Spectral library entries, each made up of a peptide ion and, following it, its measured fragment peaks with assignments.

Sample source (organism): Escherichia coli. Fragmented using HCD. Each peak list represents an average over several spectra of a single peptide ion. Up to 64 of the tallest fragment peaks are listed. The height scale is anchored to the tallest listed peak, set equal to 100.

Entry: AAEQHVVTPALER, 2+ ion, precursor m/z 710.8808
129.103 = 14
136.076 = 6
143.081 = 15 <b(2)>
147.113 = 9
158.093 = 5 <y(1)-NH3>
175.119 = 35 <y(1)>
201.087 = 3 <internal AE>
209.140 = 11 <internal HV-CO>
237.134 = 13 <internal HV>
240.098 = 9
248.114 = 4
249.099 = 14
266.126 = 4 <internal QH>
272.125 = 11 <b(3)>
289.151 = 8
302.516 = 7
348.168 = 6
377.154 = 4
492.220 = 6
509.247 = 26 <a(5)>
511.293 = 16 <y(9)++>
519.230 = 4 <b(5)-H2O>
537.241 = 35 <b(5)>
566.320 = 6 <y(10)-H2O++>
566.815 = 10
568.310 = 6 <y(5)-NH3>
585.336 = 33 <y(5)>
608.315 = 11 <a(6)>
636.310 = 28 <b(6)>
642.362 = 6
686.385 = 39 <y(6)>
693.332 = 7
702.360 = 8
735.378 = 8 <b(7)>
741.430 = 6
785.451 = 100 <y(7)>
836.430 = 5 <b(8)>
884.520 = 73 <y(8)>
1021.582 = 36 <y(9)>
Reliability: 99%

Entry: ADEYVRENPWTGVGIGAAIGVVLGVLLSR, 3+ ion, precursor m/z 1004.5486
228.134 = 3 <internal GIG>
245.124 = 2 <y(2)-NH3>
256.144 = 5 <internal PW-CO>
257.124 = 3
262.151 = 14 <y(2)>
284.139 = 8 <internal PW>
285.192 = 2 <y(5)-H2O++>
299.171 = 3 <internal GIGA>
299.207 = 2
316.113 = 3 <b(3)>
342.214 = 5
367.176 = 3 <internal PWT-H2O>
375.235 = 15 <y(3)>
385.186 = 4 <internal PWT>
442.209 = 2 <internal PWTG>
488.319 = 16 <y(4)>
508.287 = 3
513.280 = 3
541.276 = 3 <internal PWTGV>
587.388 = 14 <y(5)>
598.297 = 3 <internal PWTGVG>
616.785 = 3
644.408 = 70 <y(6)>
681.308 = 3 <b(11)++>
700.815 = 5 <b(12)-H2O++>
709.819 = 2 <b(12)++>
711.379 = 3
734.344 = 4 <b(6)>
757.492 = 29 <y(7)>
759.354 = 3 <b(13)++>
778.858 = 3 <b(14)-H2O++>
787.863 = 8 <b(14)++>
791.367 = 4
856.561 = 30 <y(8)>
863.389 = 4 <b(7)>
864.405 = 4 <b(16)-NH3++>
872.919 = 3 <b(16)++>
908.432 = 4 <b(17)++>
934.948 = 3 <b(18)-H2O++>
935.450 = 4 <b(18)-H2O++ 13C>
943.953 = 3 <b(18)++>
955.629 = 24 <y(9)>
977.432 = 29 <b(8)>
1012.651 = 100 <y(10)>
1034.455 = 3
1074.486 = 3 <b(9)>
1125.735 = 36 <y(11)>
1196.772 = 23 <y(12)>
1232.570 = 4 <a(10)>
1260.563 = 12 <b(10)>
1267.808 = 11 <y(13)>
1317.590 = 3
1324.829 = 36 <y(14)>
1343.598 = 4 <b(11)-H2O>
1361.612 = 10 <b(11)>
1418.633 = 7 <b(12)>
1437.912 = 3 <y(15)>
1489.704 = 5 <a(13)>
1494.937 = 12 <y(16)>
1517.699 = 15 <b(13)>
1574.723 = 10 <b(14)>
1687.805 = 6 <b(15)>
1815.859 = 3 <b(17)>
1886.899 = 3 <b(18)>
Reliability: 99%